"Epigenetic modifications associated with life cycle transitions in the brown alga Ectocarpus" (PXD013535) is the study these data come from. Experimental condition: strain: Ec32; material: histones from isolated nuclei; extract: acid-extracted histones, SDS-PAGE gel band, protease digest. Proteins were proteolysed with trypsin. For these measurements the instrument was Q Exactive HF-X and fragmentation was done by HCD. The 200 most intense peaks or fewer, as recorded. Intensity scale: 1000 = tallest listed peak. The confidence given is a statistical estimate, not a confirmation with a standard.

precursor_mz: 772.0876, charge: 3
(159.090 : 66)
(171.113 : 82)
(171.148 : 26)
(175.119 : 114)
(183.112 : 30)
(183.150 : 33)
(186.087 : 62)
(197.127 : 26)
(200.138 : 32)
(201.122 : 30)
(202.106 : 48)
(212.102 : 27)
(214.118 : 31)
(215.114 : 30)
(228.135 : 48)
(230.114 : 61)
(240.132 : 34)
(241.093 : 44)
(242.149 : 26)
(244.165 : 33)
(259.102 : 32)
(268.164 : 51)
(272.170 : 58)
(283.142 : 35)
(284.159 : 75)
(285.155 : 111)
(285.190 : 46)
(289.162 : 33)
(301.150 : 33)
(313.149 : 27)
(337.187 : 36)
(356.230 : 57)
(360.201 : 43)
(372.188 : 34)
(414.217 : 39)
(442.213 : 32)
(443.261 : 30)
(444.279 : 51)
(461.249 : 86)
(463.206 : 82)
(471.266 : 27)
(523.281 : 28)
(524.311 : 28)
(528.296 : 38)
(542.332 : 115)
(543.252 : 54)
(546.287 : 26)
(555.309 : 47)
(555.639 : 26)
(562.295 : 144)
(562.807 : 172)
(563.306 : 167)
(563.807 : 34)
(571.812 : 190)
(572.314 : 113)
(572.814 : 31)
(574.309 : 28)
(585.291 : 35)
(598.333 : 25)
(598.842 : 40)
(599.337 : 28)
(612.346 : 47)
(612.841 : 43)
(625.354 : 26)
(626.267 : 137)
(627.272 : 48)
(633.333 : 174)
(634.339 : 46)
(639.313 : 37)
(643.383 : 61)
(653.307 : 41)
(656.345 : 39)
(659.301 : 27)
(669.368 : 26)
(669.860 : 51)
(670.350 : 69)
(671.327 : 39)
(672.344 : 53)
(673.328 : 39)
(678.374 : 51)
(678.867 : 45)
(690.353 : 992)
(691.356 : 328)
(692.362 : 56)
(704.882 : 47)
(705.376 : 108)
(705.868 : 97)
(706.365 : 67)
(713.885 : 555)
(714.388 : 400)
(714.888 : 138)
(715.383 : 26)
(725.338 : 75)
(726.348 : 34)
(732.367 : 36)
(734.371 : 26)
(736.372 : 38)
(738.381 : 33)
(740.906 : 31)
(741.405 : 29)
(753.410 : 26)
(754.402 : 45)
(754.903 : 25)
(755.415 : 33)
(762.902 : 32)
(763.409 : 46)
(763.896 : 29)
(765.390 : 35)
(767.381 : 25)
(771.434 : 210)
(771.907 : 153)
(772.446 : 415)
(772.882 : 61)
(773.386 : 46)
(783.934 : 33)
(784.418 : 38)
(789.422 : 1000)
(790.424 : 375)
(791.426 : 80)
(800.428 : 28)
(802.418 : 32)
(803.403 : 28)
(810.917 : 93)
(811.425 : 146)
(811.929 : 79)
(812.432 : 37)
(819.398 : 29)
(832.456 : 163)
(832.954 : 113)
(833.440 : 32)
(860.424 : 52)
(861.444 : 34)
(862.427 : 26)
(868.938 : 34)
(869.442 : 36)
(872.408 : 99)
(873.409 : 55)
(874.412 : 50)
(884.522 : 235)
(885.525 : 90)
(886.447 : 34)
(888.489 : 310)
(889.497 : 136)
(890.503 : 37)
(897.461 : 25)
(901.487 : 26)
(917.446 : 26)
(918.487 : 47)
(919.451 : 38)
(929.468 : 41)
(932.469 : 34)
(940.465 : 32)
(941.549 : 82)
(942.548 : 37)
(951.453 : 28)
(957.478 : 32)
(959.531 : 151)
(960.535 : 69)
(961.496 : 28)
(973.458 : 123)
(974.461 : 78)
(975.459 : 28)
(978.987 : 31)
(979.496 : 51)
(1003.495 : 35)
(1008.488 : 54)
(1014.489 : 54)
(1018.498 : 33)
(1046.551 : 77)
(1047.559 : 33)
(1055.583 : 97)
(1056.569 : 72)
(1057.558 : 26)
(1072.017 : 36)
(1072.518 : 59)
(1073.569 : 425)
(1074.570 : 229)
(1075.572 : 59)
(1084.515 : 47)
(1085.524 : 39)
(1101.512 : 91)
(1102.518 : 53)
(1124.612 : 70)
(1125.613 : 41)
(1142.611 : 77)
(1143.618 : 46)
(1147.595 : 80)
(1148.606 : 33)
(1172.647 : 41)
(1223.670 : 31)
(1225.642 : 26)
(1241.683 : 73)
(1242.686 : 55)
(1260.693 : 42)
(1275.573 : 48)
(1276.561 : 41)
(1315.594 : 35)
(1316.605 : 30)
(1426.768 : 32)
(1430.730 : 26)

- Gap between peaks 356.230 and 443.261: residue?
  gap=87.031; residue=serine (S); residue mass=87.032

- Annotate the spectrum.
  175.12: y1 | 289.16: y2 | 360.20: y3 | 461.25: y4 | 562.30: y5 | 633.33: y6 | 690.35: y7 | 789.42: y8 | 888.49: y9 | 959.53: y10 | 1073.57: y11 | 1172.65: y12 | 1430.73: y15 | 285.19: b3 | 356.23: b4 | 443.26: b5 | 542.33: b6 | 643.38: b7 | 884.52: b9 | 941.55: b10 | 1055.58: b11 | 528.30: b11 2+ | 1142.61: b12 | 571.81: b12 2+ | 1241.68: b13 | 678.37: b14 2+ | 1426.77: b15 | 713.89: b15 2+ | 672.34: y7-H2O | 673.33: y7-NH3 | 763.90: y16-NH3 2+ | 1056.57: y22-NH3 2+ | 268.16: b3-NH3 | 754.40: b8-NH3 | 1124.61: b12-H2O | 562.81: b12-H2O 2+ | 1223.67: b13-H2O | 612.35: b13-H2O 2+ | 669.37: b14-H2O 2+ | 669.86: b14-NH3 2+ | 704.88: b15-H2O 2+ | 705.38: b15-NH3 2+ | 832.46: b18-H2O 2+ | 171.11: VA internal | 183.11: VT-H2O internal | 186.09: NA internal | 201.12: VT internal | 212.10: TQ-H2O internal | 214.12: VN internal | 228.14: GVA internal | 230.11: TQ internal | 241.09: GNS-H2O internal | 242.15: QI internal | 259.10: GNS internal | 283.14: NSV-H2O internal | 285.16: IGN internal | 301.15: NSV internal | 372.19: IGNS internal | 563.31: b12-H2O 2+ M+1 | 563.81: b12-H2O 2+ M+2 | 572.31: b12 2+ M+1 | 572.81: b12 2+ M+2 | 634.34: y6 M+1 | 691.36: y7 M+1 | 692.36: y7 M+2 | 714.39: b15 2+ M+1 | 714.89: b15 2+ M+2 | 790.42: y8 M+1 | 791.43: y8 M+2 | 832.95: b18-H2O 2+ M+1 | 885.53: b9 M+1 | 889.50: y9 M+1 | 890.50: y9 M+2 | 942.55: b10 M+1 | 960.54: y10 M+1 | 1074.57: y11 M+1 | 1075.57: y11 M+2 | 1125.61: b12-H2O M+1 | 1143.62: b12 M+1 | 1242.69: b13 M+1

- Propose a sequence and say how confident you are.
  KGVASVTQIGNSVNAVVGATTANR
P(correct): 99%
Also possible: -

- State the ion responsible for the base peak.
  What appears at m/z 789.422 is y8, namely the last 8 residues (VGATTANR), charge 1+.

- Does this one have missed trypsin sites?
  After K1; 1 in total.